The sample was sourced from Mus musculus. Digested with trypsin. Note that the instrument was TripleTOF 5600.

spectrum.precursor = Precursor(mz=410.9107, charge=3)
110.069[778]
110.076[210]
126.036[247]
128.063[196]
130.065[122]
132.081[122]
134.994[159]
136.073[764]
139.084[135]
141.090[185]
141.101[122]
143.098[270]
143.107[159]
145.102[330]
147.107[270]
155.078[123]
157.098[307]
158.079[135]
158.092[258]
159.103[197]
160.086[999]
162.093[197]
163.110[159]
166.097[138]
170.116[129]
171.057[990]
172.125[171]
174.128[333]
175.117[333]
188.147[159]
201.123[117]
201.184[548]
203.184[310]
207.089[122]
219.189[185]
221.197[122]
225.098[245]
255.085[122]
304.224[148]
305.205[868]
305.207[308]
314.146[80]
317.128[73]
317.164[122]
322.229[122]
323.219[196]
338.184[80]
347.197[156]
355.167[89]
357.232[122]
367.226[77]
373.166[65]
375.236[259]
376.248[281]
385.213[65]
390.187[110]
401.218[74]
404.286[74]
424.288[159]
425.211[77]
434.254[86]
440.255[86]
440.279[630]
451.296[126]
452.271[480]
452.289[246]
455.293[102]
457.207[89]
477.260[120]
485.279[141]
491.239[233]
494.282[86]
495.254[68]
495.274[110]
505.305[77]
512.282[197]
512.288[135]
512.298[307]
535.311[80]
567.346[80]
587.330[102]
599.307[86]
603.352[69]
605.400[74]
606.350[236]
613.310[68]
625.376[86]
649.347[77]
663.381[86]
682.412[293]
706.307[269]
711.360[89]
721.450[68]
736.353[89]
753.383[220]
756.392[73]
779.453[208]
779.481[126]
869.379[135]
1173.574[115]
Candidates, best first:
- (+304.21)-FPGIHSLR: 0.99
Modified residues: an iTRAQ 8-plex tag on the N-terminus; Chemical formula: C50[13C]7H91N16[15N]O13; Calculated mass: 1229.7187 Da; Error: -6.9 ppm; Cleavages seen: 6 of 7; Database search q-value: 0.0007; Protein: Platelet-derived growth factor receptor beta (Pdgfrb, P05622); Location: 991-998; Precursor neutral mass: 1229.710 Da
Peak labels: 110.069 [immonium H]; 158.092 [y1-NH3]; 175.117 [y1]; 375.236 [y3]; 424.288 [a1]; 452.289 [b1]; 494.282 [y4-H2O]; 495.274 [y4-NH3]; 512.298 [y4]; 606.350 [b3]; 625.376 [y5]; 682.412 [y6]; 779.453 [y7]